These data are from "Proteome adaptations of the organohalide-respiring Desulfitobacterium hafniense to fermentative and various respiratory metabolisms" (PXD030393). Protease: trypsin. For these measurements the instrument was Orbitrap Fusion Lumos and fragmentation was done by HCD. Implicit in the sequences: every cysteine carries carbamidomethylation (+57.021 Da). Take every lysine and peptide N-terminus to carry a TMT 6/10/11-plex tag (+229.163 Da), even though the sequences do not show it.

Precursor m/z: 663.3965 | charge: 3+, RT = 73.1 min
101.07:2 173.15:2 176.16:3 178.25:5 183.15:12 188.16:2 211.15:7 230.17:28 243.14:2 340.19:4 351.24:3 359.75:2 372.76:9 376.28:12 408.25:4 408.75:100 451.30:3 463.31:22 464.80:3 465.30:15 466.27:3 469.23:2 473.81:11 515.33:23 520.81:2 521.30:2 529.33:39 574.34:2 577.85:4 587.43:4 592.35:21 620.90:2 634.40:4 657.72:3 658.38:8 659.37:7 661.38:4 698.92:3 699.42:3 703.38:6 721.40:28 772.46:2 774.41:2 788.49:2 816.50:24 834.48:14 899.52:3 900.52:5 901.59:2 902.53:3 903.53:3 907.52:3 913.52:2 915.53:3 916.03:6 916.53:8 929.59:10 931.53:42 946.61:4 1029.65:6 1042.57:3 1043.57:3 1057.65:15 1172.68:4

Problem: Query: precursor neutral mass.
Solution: Applying (m/z − 1.00728) × 3 yields 1987.168 Da.

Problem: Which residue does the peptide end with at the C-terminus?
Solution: Lysine, K.

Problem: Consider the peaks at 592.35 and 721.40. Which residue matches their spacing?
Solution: A residue mass of 129.04, that of glutamate (E), matches the observed gap of 129.05.

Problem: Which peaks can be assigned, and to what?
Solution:
101.07 → Q immonium
183.15 → int PL-CO
211.15 → int PL
230.17 → tag ion
243.14 → int LE
340.19 → int PLE
351.24 → b2²⁺
376.28 → y1
408.75 → b3²⁺
463.31 → y2
465.30 → b4²⁺
466.27 → y6²⁺
469.23 → int PLEE
520.81 → b5-NH3²⁺
521.30 → y7-H2O²⁺
529.33 → b5²⁺
574.34 → y3-H2O
577.85 → b6²⁺
587.43 → b1
592.35 → y3
634.40 → b7²⁺
657.72 → prec-NH3³⁺
698.92 → b8²⁺
699.42 → b8²⁺ M+1
703.38 → y4-H2O
721.40 → y4
816.50 → b3
834.48 → y5
901.59 → a4
913.52 → y6-H2O
929.59 → b4
931.53 → y6
1029.65 → a5
1042.57 → y7-NH3
1043.57 → y7-NH3 M+1
1057.65 → b5
1172.68 → y8

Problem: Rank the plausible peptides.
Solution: KNDLQPLEESK 99%

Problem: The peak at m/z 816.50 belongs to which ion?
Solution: That's b3 at m/z 816.50, in other words the first 3 residues (KND), charge 1+.

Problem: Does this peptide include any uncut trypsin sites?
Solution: The sequence shows 1: after K1.

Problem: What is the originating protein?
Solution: Aromatic acid exporter family member 1 (Dhaf_2854, B8FXF8), residues 365 to 375.

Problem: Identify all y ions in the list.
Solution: y1, y2, y3, y4, y5, y6 and y8.